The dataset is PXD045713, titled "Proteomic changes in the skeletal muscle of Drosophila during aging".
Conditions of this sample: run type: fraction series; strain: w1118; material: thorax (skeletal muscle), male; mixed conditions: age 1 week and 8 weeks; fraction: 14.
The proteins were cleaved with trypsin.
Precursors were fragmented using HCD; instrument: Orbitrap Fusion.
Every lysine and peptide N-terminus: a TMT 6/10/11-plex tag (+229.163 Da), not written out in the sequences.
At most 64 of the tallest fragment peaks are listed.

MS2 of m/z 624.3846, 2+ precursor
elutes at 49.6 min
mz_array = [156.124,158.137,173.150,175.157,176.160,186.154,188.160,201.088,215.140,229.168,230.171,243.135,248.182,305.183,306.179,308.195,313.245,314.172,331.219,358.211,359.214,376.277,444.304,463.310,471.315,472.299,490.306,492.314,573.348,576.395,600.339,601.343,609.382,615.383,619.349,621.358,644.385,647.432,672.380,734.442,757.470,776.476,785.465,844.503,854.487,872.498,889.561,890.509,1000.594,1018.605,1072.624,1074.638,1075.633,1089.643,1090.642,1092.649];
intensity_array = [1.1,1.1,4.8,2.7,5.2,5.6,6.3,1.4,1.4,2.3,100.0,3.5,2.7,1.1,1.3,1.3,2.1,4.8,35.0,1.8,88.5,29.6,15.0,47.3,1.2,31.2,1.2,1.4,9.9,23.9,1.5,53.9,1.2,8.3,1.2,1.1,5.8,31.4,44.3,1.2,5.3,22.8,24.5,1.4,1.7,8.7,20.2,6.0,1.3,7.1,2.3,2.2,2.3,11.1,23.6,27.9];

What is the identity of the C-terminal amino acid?
Lysine (K)

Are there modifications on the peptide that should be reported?
No, nothing to report.

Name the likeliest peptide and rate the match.
EIEALSK
Estimated probability: 99%
Also possible: none in contention

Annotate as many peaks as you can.
| m/z | ion |
|---|---|
| 230.17 | intact tag |
| 359.21 | b1 |
| 601.34 | b3 |
| 463.31 | y2 |
| 672.38 | b4 |
| 331.22 | a1 |
| 647.43 | y4 |
| 472.30 | b2 |
| 376.28 | y1 |
| 785.47 | b5 |
| 576.40 | y3 |
| 776.48 | y5 |
| 889.56 | y6 |
| 444.30 | a2 |
| 573.35 | a3 |
| 872.50 | b6 |
| 615.38 | parent-H2O++ |
| 644.39 | a4 |
| 757.47 | a5 |
| 314.17 | int(IEA) |
| 243.14 | int(IE) |
| 854.49 | b6-H2O |
| 201.09 | int(EA) |
| 844.50 | a6 |
| 215.14 | int(IE-CO) |

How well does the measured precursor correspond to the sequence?
Since the calculated m/z is 624.3842, the error works out to +0.6 ppm.